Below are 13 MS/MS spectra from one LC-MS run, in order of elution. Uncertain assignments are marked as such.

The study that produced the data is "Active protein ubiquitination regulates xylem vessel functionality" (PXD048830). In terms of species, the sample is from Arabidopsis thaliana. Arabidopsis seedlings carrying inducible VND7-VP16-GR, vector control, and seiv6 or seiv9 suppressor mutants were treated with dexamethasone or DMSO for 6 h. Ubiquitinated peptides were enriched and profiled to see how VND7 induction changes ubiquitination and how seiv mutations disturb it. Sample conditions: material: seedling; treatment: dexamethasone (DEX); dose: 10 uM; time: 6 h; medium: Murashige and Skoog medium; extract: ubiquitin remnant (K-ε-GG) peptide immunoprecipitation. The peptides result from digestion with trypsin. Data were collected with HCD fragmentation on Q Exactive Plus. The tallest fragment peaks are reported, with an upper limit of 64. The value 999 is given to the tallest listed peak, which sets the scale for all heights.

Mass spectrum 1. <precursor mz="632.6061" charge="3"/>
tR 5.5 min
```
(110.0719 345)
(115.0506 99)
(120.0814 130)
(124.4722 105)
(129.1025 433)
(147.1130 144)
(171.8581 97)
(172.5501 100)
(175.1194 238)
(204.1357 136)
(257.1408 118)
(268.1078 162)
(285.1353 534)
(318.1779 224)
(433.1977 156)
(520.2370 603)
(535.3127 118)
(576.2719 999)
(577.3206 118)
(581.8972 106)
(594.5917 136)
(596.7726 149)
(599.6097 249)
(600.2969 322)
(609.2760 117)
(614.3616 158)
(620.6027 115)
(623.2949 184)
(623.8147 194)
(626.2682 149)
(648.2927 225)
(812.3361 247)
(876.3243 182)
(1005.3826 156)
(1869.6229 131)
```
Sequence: FHTM[+15.9949]NNDEK[+114.0429]QSDGGGK at M+1
Chance of being right: 99%
Elemental formula: C75H115N25O31S; Calculated monoisotopic mass: 1893.7912 Da; Intensity explained: 51%; Observed mass: 1894.796 Da (M+1 peak)
Peak annotations: Imm-H at 110.0719, int(GG) at 115.0506, Imm-F at 120.0814, y1-H2O at 129.1025, y1 at 147.1130, y2 at 204.1357, a2 at 257.1408, b2 at 285.1353, y4 at 318.1779, y5 at 433.1977, y6 at 520.2370, precursor-H2O+++ at 626.2682, y7 at 648.2927, b7-CH4SO at 812.3361, b7 at 876.3243, b8 at 1005.3826

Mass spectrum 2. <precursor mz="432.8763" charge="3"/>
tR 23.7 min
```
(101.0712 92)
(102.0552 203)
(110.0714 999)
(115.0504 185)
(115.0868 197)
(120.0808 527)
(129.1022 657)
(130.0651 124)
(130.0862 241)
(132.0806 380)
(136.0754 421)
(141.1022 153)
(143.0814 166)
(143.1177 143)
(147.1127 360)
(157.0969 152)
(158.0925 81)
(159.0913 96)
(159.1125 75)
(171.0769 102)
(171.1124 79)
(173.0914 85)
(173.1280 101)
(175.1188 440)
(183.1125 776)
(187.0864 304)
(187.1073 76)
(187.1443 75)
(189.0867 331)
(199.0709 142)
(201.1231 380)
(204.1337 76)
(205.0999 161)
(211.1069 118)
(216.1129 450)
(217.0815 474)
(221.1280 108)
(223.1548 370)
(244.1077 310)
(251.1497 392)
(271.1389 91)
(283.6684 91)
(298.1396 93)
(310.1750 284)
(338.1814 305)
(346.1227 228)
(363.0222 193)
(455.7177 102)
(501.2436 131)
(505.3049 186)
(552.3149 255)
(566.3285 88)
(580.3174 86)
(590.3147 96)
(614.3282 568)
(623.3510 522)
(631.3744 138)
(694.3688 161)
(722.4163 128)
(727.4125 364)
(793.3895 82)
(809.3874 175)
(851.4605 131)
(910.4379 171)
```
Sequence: GWAATDNK[+114.0429]YR at M+1
Chance of being right: 95%
Elemental formula: C56H82N18O18; Calculated monoisotopic mass: 1294.6054 Da; Intensity explained: 18%; Observed mass: 1295.607 Da (M+1 peak)
Peak annotations: Imm-Y at 136.0754, y1-NH3 at 158.0925, Imm-W at 159.0913, y1 at 175.1188, a2 at 216.1129, b2 at 244.1077, y2 at 338.1814, y6++ at 455.7177, y3 at 580.3174, y4 at 694.3688, y5 at 809.3874, y6 at 910.4379

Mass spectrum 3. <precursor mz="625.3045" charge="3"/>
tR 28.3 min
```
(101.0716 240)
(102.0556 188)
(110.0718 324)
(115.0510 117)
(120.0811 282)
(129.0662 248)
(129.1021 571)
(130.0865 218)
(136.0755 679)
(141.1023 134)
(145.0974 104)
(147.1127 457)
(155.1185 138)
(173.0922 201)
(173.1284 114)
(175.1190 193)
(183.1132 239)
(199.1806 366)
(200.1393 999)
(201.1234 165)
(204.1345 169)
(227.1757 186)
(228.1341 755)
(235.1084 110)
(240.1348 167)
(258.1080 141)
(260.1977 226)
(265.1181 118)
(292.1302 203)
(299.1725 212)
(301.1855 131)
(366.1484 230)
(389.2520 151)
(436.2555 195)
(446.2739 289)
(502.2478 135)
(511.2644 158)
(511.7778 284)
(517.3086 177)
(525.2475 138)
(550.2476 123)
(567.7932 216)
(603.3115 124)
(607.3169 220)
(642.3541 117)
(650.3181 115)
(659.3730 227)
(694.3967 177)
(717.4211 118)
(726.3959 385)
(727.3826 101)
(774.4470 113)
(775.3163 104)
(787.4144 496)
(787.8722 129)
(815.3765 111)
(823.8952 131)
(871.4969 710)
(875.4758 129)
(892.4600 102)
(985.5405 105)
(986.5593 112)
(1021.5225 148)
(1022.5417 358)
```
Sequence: NLASEGDSNNPGSLAGK[+114.0429]K at M+1
Chance of being right: 85%
Alternative assignments: NLASEGDSN[+0.9840]NPGSLAGK[+114.0429]K (prob. 10%)
The extra dalton could be deamidation or an isotope peak.
Elemental formula: C75H125N25O31; Calculated monoisotopic mass: 1871.8973 Da; Intensity explained: 36%; Observed mass: 1872.892 Da (M+1 peak)
Peak annotations (top candidate): Imm-E at 102.0556, y1-H2O at 129.1021, y1-NH3 at 130.0865, y1 at 147.1127, a2 at 200.1393, b2 at 228.1341, b3 at 299.1725, y2 at 389.2520, y8++ at 436.2555, y3 at 446.2739, y4 at 517.3086, y6 at 717.4211, y7 at 774.4470, y15++ at 787.8722, y8 at 871.4969, y9 at 985.5405

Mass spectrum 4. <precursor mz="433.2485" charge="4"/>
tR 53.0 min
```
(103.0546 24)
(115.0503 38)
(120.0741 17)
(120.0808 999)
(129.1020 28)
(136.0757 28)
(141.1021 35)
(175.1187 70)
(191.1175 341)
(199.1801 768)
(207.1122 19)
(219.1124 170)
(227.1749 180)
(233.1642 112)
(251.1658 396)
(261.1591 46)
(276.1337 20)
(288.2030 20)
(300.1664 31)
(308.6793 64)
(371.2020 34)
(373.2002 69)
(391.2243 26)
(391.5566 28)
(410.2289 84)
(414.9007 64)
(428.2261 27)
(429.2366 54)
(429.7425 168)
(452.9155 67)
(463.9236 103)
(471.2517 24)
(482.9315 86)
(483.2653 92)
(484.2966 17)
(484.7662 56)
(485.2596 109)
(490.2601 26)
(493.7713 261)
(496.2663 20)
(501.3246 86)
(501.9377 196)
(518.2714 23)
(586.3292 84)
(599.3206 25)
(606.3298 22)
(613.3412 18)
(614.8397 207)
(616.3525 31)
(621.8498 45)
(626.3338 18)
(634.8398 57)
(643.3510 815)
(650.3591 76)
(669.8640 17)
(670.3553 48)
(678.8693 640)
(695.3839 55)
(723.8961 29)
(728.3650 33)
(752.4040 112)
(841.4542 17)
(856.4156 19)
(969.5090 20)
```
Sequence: no confident match
Observed mass: 1728.965 Da

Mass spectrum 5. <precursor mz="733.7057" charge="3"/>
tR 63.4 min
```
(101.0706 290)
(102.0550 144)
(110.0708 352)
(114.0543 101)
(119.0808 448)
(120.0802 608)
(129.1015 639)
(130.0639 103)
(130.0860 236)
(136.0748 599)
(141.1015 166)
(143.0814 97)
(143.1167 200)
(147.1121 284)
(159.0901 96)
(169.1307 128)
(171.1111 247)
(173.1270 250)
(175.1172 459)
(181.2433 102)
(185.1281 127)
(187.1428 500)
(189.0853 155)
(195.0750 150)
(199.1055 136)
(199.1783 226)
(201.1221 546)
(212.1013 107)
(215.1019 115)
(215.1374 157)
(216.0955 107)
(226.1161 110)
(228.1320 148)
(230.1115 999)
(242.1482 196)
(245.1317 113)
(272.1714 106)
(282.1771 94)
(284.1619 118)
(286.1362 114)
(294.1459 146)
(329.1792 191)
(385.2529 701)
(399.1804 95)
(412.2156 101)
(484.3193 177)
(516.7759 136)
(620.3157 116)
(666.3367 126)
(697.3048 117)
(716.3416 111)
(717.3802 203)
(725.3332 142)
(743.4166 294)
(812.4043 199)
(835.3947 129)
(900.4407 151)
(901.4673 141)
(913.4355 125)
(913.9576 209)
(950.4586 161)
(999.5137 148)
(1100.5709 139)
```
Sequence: TQVTVEYYNDK[+114.0429]GAMVPIR at M+1
Chance of being right: 90%
Elemental formula: C96H152N26O31S; Calculated monoisotopic mass: 2197.0838 Da; Intensity explained: 31%; Observed mass: 2198.095 Da (M+1 peak)
Peak annotations: Imm-Q at 101.0706, Imm-E at 102.0550, Imm-Y at 136.0748, y1 at 175.1172, b2-H2O at 212.1013, b2 at 230.1115, b3 at 329.1792, y3 at 385.2529, b4-H2O at 412.2156, y4 at 484.3193, y7 at 743.4166, y13++ at 835.3947, y9 at 1100.5709

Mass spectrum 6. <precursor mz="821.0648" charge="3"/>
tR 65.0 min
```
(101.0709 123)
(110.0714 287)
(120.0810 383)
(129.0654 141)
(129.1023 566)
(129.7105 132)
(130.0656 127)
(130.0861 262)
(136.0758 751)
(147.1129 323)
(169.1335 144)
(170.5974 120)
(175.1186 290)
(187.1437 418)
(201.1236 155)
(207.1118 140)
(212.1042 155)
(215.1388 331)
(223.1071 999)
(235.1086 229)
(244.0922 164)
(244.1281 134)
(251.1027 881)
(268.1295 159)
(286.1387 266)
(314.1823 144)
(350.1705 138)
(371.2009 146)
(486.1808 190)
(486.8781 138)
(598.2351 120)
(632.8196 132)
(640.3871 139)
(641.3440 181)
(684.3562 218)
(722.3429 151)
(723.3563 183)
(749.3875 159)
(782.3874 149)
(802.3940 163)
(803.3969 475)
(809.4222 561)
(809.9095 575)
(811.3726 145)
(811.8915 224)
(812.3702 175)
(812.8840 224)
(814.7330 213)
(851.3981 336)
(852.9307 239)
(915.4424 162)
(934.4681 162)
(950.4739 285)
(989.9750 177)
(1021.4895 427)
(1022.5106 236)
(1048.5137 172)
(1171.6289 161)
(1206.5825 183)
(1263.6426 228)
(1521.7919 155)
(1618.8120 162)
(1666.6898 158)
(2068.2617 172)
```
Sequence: SYVNEYSPSAVK[+114.0429]AVEVNSSGMK at M+1
Chance of being right: 98%
Elemental formula: C105H166N28O38S; Calculated monoisotopic mass: 2459.1639 Da; Intensity explained: 42%; Observed mass: 2460.173 Da (M+1 peak)
Peak annotations: y1-H2O at 129.1023, y1-NH3 at 130.0861, Imm-Y at 136.0758, y1 at 147.1129, a2 at 223.1071, b2 at 251.1027, b3 at 350.1705, y7 at 722.3429, y15++ at 809.4222, precursor-H2O+++ at 814.7330, y8 at 851.3981, y16++ at 852.9307, y17++ at 934.4681, y9 at 950.4739, y18-H2O++ at 989.9750, y10 at 1021.4895, y11 at 1263.6426

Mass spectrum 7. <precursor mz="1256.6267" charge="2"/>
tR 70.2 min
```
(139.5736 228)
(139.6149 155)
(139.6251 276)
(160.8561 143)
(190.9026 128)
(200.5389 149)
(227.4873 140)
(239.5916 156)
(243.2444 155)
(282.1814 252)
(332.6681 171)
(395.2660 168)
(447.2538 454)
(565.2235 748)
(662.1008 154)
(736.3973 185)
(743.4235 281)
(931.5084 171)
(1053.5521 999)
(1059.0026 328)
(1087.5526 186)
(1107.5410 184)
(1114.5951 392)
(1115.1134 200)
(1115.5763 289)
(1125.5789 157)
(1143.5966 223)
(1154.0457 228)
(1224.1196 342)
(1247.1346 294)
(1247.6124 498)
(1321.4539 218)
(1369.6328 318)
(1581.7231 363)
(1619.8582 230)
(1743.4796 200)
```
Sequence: APLIPNHPPDN[+0.9840]SDPDPTTAIK[+114.0429]SV at M+1
Chance of being right: 70%
Alternative assignments: something unlisted (prob. 30%)
Observed mass: 2511.239 Da (M+1 peak)
Peak annotations: b3 at 282.1814, b4 at 395.2660, y3 at 447.2538, b7 at 743.4235, y19++ at 1059.0026, y10-NH3 at 1125.5789, b21++ at 1154.0457, precursor-H2O++ at 1247.1346, precursor-NH3++ at 1247.6124, b13 at 1369.6328, b15 at 1581.7231

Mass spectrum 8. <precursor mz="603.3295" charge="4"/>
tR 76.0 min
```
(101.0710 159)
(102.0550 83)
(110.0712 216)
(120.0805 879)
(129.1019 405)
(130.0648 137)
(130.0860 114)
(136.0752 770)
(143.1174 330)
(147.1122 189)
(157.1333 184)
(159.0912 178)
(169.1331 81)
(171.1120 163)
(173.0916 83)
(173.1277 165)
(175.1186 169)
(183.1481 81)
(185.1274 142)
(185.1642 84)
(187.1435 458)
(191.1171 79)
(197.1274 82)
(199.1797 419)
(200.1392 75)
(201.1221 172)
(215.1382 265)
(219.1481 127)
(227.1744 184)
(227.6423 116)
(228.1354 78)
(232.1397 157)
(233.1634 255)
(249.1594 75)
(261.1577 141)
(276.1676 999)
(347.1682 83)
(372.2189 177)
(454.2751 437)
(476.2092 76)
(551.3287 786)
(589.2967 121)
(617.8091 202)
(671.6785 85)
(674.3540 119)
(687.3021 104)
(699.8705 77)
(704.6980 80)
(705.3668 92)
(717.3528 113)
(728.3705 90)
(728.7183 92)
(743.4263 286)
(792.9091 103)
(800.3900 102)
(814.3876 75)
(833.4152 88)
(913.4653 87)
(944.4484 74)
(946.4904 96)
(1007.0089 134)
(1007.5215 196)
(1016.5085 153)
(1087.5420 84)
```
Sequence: ILAVGEK[+114.0429]WENPKDLDEVLVK at M+1
Chance of being right: 55%
Alternative assignments: something unlisted (prob. 45%)
Observed mass: 2409.289 Da (M+1 peak)
Peak annotations: Imm-E at 102.0550, y1-H2O at 129.1019, y1-NH3 at 130.0860, y1 at 147.1122, Imm-W at 159.0912, a2 at 199.1797, b2 at 227.1744, y16+++ at 671.6785, y12++ at 699.8705, y17+++ at 704.6980, y18+++ at 728.3705, y13++ at 792.9091, y8-NH3 at 913.4653, y16++ at 1007.0089

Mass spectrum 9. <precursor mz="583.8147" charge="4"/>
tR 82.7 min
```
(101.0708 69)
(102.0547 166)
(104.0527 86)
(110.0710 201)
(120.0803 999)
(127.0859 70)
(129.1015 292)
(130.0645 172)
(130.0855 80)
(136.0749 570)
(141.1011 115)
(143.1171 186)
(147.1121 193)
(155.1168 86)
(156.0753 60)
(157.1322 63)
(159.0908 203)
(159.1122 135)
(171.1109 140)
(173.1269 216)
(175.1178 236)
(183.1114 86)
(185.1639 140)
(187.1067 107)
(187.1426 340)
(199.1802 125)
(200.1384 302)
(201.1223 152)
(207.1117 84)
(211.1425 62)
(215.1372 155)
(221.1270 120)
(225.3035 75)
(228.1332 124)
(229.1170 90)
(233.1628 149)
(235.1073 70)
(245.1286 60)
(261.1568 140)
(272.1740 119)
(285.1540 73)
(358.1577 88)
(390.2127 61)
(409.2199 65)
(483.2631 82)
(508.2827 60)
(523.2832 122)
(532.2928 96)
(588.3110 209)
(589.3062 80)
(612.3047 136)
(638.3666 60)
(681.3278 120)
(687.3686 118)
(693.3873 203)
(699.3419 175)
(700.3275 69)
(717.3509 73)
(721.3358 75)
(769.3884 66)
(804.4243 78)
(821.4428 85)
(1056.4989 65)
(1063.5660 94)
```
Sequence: ARPSAESLDELVK[+114.0429]QGISFAAK at M+1
Chance of being right: 90%
Elemental formula: C101H167N29O34; Calculated monoisotopic mass: 2330.2230 Da; Intensity explained: 40%; Observed mass: 2331.230 Da (M+1 peak)
Peak annotations: Imm-Q at 101.0708, Imm-E at 102.0547, Imm-F at 120.0803, y1-H2O at 129.1015, y1-NH3 at 130.0855, y1 at 147.1121, y2-H2O at 200.1384, y2-NH3 at 201.1223, int(LDE) at 358.1577, b5 at 483.2631, y5 at 523.2832, y9++ at 532.2928, b6 at 612.3047, y11++ at 638.3666, b7-H2O at 681.3278, y7 at 693.3873, b7 at 699.3419, y8-NH3 at 804.4243, y8 at 821.4428, b10 at 1056.4989, y9 at 1063.5660

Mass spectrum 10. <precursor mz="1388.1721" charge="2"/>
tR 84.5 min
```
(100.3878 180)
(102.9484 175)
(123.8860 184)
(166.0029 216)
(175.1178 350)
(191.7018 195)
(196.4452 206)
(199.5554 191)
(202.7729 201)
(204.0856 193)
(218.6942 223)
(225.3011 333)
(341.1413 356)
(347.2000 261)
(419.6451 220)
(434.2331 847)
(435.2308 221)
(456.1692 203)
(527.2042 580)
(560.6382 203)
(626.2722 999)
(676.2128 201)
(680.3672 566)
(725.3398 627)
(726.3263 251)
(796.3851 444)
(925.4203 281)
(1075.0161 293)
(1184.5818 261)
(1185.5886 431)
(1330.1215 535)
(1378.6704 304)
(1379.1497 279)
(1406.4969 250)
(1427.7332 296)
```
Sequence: DPQDAVVAEQYMK[+114.0429]N[+0.9840]YQVFVSTAR at M+1
Chance of being right: 45%
Alternative assignments: DPQDAVVAEQYMK[+114.0429]NYQVFVSTAR at M+2 (prob. 25%); DPQDAVVAEQYMK[+114.0429]NYQ[+0.9840]VFVSTAR at M+1 (prob. 20%)
The extra dalton could be deamidation or an isotope peak.
Observed mass: 2774.330 Da (M+1 peak)
Peak annotations (top candidate): y1 at 175.1178, b3 at 341.1413, y3 at 347.2000, y4 at 434.2331, b4 at 456.1692, b5 at 527.2042, b6 at 626.2722, y6 at 680.3672, b7 at 725.3398, b8 at 796.3851, b9 at 925.4203, y17++ at 1075.0161, y10 at 1185.5886, y22++ at 1330.1215, precursor-NH3++ at 1379.1497, y11 at 1427.7332

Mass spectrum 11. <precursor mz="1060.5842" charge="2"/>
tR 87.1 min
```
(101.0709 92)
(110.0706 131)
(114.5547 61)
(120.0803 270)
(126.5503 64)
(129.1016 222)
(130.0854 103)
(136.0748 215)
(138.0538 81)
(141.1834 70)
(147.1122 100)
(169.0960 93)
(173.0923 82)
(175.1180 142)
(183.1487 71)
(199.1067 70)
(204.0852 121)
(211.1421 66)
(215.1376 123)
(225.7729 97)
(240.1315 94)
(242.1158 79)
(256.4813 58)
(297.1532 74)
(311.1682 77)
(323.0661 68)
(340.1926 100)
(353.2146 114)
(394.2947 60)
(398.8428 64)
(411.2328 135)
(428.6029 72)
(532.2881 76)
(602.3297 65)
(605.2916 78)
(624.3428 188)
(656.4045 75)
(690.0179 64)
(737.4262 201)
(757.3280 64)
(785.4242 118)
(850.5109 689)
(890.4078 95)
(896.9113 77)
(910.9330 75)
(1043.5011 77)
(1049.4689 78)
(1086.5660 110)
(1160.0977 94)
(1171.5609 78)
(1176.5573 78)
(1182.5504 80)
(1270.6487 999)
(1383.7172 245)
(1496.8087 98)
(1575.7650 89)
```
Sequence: PK[+114.0429]ANVLLPSPGFPWDLVR
Chance of being right: 90%
Elemental formula: C100H154N26O25; Calculated monoisotopic mass: 2119.1578 Da; Precursor error: -1.9 ppm; Intensity explained: 45%; Observed mass: 2119.154 Da
Peak annotations: Imm-F at 120.0803, y1 at 175.1180, int(LP-CO) at 183.1487, int(LP) at 211.1421, b2 at 340.1926, b3 at 411.2328, b5 at 624.3428, b6 at 737.4262, y6 at 785.4242, b7 at 850.5109, y9 at 1086.5660, y11 at 1270.6487, y13 at 1496.8087

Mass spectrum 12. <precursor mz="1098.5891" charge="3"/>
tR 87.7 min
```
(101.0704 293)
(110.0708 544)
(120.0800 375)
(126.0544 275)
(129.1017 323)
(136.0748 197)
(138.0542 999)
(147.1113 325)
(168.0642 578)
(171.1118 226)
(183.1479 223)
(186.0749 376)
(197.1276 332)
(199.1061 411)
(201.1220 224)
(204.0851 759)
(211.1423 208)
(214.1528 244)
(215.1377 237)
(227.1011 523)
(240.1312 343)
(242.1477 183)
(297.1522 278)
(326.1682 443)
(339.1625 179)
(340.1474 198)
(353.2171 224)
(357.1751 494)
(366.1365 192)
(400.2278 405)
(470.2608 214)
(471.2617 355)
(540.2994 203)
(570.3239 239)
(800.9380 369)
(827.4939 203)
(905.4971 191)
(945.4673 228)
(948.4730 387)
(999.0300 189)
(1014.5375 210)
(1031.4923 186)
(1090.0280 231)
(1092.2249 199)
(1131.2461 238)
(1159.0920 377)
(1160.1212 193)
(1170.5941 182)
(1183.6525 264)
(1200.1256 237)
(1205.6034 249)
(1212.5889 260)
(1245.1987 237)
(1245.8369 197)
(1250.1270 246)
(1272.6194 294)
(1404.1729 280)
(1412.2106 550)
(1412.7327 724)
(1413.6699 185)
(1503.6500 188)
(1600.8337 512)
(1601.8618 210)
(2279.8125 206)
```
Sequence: QIDLPLDVANSPNTDVPSK[+114.0429]LLSQYVAPQR at M+1
Chance of being right: 75%
Alternative assignments: QIDLPLDVAN[+0.9840]SPNTDVPSK[+114.0429]LLSQYVAPQR (prob. 5%); QIDLPLDVANSPN[+0.9840]TDVPSK[+114.0429]LLSQYVAPQR (prob. 5%)
The extra dalton could be deamidation or an isotope peak.
Observed mass: 3292.745 Da (M+1 peak)
Peak annotations (top candidate): a1 at 101.0704, Imm-Y at 136.0748, a2 at 214.1528, b2 at 242.1477, int(APQ) at 297.1522, int(DLP) at 326.1682, b3-H2O at 339.1625, b3-NH3 at 340.1474, b3 at 357.1751, y3 at 400.2278, b4 at 470.2608, y4 at 471.2617, y5 at 570.3239, y13++ at 800.9380, y8 at 948.4730, precursor-H2O+++ at 1092.2249, y21++ at 1200.1256, y25++ at 1412.2106

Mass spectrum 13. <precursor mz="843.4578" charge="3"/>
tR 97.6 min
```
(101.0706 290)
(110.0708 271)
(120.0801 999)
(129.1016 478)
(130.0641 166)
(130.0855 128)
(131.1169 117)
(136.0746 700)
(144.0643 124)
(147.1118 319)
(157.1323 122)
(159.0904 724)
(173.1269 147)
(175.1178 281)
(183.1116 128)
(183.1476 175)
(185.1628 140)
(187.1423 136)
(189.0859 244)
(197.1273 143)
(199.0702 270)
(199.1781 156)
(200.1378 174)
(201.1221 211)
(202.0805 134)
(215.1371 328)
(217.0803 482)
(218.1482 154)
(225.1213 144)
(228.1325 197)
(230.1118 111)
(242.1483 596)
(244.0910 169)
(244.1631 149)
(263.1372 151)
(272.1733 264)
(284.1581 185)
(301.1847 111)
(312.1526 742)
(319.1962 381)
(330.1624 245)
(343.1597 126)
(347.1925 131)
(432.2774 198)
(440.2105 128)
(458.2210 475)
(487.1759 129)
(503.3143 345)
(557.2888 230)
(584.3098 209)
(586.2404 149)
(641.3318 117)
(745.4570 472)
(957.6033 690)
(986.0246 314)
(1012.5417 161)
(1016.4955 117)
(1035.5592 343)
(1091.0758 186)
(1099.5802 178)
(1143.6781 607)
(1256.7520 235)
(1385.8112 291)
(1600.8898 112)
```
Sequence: DTLQVNEQDVELWIVK[+114.0429]AITAK at M+1
Chance of being right: 99%
Elemental formula: C112H183N29O37; Calculated monoisotopic mass: 2526.3330 Da; Intensity explained: 67%; Observed mass: 2527.352 Da (M+1 peak)
Peak annotations: Imm-Q at 101.0706, y1-H2O at 129.1016, y1-NH3 at 130.0855, y1 at 147.1118, Imm-W at 159.0904, int(TL-CO) at 187.1423, a2 at 189.0859, int(TL-H2O) at 197.1273, b2-H2O at 199.0702, y2-H2O at 200.1378, y2-NH3 at 201.1221, int(TL) at 215.1371, b2 at 217.0803, y2 at 218.1482, int(QV) at 228.1325, int(LQ) at 242.1483, int(NE) at 244.0910, y3-H2O at 301.1847, b3-H2O at 312.1526, y3 at 319.1962, b3 at 330.1624, int(VNE) at 343.1597, y4 at 432.2774, b4-H2O at 440.2105, b4 at 458.2210, int(NEQD) at 487.1759, y5 at 503.3143, b5 at 557.2888, y6 at 745.4570, y8 at 957.6033, y16++ at 986.0246, y17++ at 1035.5592, y18-NH3++ at 1091.0758, y18++ at 1099.5802, y9 at 1143.6781, y10 at 1256.7520, y11 at 1385.8112